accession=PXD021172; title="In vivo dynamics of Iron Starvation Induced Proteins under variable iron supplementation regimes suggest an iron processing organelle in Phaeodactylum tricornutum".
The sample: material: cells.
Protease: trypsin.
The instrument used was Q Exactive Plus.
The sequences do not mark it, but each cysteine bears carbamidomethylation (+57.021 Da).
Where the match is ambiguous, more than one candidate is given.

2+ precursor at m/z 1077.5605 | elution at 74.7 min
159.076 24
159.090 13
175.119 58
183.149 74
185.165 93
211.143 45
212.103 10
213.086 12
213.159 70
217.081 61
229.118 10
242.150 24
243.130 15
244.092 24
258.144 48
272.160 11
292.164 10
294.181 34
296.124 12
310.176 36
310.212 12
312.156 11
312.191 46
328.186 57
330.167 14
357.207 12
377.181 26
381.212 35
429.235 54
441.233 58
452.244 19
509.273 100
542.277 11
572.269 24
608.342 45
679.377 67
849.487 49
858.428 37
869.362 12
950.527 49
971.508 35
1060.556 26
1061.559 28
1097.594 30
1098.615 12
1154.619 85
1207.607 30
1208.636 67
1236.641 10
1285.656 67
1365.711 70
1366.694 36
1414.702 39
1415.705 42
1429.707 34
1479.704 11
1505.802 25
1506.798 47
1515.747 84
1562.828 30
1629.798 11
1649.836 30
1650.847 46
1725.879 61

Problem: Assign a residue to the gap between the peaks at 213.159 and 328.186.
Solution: The residue matching the gap of 115.027 is aspartate (D), residue mass 115.027.

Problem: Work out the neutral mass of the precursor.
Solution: First m/z − 1.00728, then × 2: 2153.106 Da.

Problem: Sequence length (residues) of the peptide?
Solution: 21 residues in total.

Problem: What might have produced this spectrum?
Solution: VIDTPITEMGFTGLAVGAAYK
Chance of being right: 99%
Alternative assignments: -

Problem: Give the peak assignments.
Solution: y5 (509.27), a2 (185.17), y12 (1154.62), y15 (1515.75), internal PI-28 (183.15), b2 (213.16), y13 (1285.66), y7 (679.38), y17 (1725.88), internal DT (217.08), internal PITE (441.23), b3 (328.19), b4 (429.24), y9 (849.49), y10 (950.53), internal TPI (312.19), internal PI (211.14), y6 (608.34), y14 isotope (1415.71), y14 (1414.70), y2 (310.18), y3 (381.21), internal TPI-18 (294.18), y11 (1097.59), internal TG (159.08), internal GLA (242.15), y4 (452.24), internal IDT (330.17), internal IDT-18 (312.16), internal TGL (272.16), internal ID (229.12), y2-18 (292.16)

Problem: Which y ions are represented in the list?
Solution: y2, y3, y4, y5, y6, y7, y9, y10, y11, y12, y13, y14, y15 and y17.

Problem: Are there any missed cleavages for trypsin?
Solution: Missed cleavages: none.

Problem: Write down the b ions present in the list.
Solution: b2, b3 and b4.

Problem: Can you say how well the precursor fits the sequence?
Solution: Expected m/z 1077.5612; deviation -0.6 ppm.